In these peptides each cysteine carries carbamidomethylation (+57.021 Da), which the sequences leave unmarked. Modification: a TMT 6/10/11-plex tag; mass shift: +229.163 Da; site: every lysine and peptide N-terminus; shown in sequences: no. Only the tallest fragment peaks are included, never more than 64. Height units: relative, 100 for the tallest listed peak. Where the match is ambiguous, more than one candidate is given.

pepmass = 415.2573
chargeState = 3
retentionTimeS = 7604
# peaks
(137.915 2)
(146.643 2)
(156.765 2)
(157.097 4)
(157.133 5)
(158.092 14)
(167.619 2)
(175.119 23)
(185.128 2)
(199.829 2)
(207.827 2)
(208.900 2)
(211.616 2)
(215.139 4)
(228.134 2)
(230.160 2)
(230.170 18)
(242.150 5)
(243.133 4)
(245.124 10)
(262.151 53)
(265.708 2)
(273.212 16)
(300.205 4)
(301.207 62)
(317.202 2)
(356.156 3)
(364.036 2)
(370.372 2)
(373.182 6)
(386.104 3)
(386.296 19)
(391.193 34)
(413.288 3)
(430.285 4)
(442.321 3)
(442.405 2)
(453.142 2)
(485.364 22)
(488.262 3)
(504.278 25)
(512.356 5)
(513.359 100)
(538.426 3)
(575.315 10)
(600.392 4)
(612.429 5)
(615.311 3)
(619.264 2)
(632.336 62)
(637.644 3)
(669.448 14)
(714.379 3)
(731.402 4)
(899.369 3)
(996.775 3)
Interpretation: ALVVGALESR
Chance of being right: 0.99
Other contenders: none in contention
PTMs: only the fixed ones
Molecular formula: C52[13C]4H99N14[15N]O16
Intensity explained: 88%
Taxon: Homo sapiens
Measured neutral mass: 1242.750 Da
Peptide ends: one end was not made by the enzyme
Residues the ladder does not order: L2-V3
Peak assignments: 157.097 is internal VG, 157.133 is internal AL-CO, 158.092 is y1-NH3, 175.119 is y1, 185.128 is internal AL, 215.139 is internal LE-CO, 228.134 is internal VGA, 230.170 is tag ion, 242.150 is internal GAL, 243.133 is internal LE, 245.124 is y2-NH3, 262.151 is y2, 273.212 is a1, 301.207 is b1, 373.182 is y3-H2O, 386.296 is a2, 391.193 is y3, 485.364 is a3, 504.278 is y4, 513.359 is b3, 575.315 is y5, 612.429 is b4, 615.311 is y6-NH3, 632.336 is y6, 669.448 is b5, 714.379 is y7-NH3, 731.402 is y7

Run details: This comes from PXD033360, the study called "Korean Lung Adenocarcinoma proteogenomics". Sampled organism(s): Homo sapiens. Recorded for this sample: material: lung tissue; clinical group: never-smoker lung adenocarcinoma without EGFR or ALK alteration; extract: tryptic peptides, high-pH reversed-phase fraction, global proteome; fraction: 12. The protease here was trypsin. Spectra from Q Exactive, fragmentation method HCD.